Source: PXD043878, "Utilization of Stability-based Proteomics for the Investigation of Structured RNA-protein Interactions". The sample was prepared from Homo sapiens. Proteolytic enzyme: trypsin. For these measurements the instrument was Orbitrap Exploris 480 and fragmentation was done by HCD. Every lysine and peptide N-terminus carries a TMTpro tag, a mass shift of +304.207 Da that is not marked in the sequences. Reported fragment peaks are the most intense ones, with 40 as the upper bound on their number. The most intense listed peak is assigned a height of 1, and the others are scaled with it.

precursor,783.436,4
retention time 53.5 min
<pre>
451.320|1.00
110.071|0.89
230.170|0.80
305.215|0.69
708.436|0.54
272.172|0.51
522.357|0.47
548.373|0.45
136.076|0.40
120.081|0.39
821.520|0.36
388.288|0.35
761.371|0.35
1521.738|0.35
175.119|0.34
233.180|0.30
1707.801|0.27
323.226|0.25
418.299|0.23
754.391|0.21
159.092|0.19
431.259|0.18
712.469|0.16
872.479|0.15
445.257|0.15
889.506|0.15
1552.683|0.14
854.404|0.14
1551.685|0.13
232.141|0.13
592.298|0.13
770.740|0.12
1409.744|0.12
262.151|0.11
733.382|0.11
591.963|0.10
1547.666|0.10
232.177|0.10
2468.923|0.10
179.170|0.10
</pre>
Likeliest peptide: LGREEPAMSMDAN[Deamidated]GKIIWAK
Confidence: 90%
PTMs: deamidation on N13
Molecular formula: C120[13C]21H231N29[15N]6O39S2
Theoretical neutral mass: 3129.7136 Da
Cleavages seen: 8 of 19
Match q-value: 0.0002
Species: Homo sapiens
Neutral mass: 3129.715 Da
Marked peaks:
<pre>
451.320|1.00 "y1"
110.071|0.89 "n/a"
230.170|0.80 "n/a"
305.215|0.69 "whole tag"
708.436|0.54 "y3"
272.172|0.51 "n/a"
522.357|0.47 "y2"
548.373|0.45 "n/a"
136.076|0.40 "n/a"
120.081|0.39 "n/a"
821.520|0.36 "y4"
388.288|0.35 "n/a"
761.371|0.35 "b11^2+"
1521.738|0.35 "b11"
175.119|0.34 "n/a"
233.180|0.30 "n/a"
1707.801|0.27 "b13"
323.226|0.25 "n/a"
418.299|0.23 "b1"
754.391|0.21 "n/a"
159.092|0.19 "Imm-W"
431.259|0.18 "n/a"
712.469|0.16 "y7^2+"
872.479|0.15 "b5-NH3"
445.257|0.15 "b5^2+"
889.506|0.15 "b5"
1552.683|0.14 "n/a"
854.404|0.14 "b13^2+"
1551.685|0.13 "n/a"
232.141|0.13 "n/a"
592.298|0.13 "n/a"
770.740|0.12 "b16^3+"
1409.744|0.12 "n/a"
262.151|0.11 "n/a"
733.382|0.11 "n/a"
591.963|0.10 "n/a"
1547.666|0.10 "n/a"
232.177|0.10 "n/a"
2468.923|0.10 "n/a"
179.170|0.10 "n/a"
</pre>